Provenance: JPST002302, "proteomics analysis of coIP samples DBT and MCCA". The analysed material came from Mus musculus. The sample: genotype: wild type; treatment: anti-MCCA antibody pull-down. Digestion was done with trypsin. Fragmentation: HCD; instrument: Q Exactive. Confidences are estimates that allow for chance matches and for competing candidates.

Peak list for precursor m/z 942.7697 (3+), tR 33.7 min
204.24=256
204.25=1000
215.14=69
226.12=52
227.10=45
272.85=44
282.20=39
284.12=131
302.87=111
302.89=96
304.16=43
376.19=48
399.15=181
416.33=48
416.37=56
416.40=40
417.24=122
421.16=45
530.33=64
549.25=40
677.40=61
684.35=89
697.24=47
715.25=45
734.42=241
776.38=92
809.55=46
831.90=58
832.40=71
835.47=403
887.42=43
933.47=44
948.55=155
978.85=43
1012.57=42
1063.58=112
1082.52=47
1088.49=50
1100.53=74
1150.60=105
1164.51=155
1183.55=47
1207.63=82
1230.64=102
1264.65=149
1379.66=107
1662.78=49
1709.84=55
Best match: KM[Oxidation]C[Carbamidomethyl]LLNWSDPADDGGSDITGFIIER - confident
Formula: C121H188N32O42S2
Monoisotopic mass: 2825.3000 Da
Error: -4.5 ppm
Protein: Titin (Ttn, A2ASS6)
Protein positions: 17000-17024
Protein's organism: Mus musculus
Identified fragments:
- internal-DPA, 284.12
- y2, 304.16
- internal-DPAD, 399.15
- y3, 417.24
- internal-M[Oxidation]C[Carbamidomethyl]L, 421.16
- y4, 530.33
- b4, 549.25
- y5, 677.40
- y6, 734.42
- b6, 776.38
- y16++, 831.90
- y16++ 13C, 832.40
- y7, 835.47
- y8, 948.55
- y9, 1063.58
- y10, 1150.60
- b9, 1164.51
- y11, 1207.63
- y12, 1264.65
- y13, 1379.66
- y16, 1662.78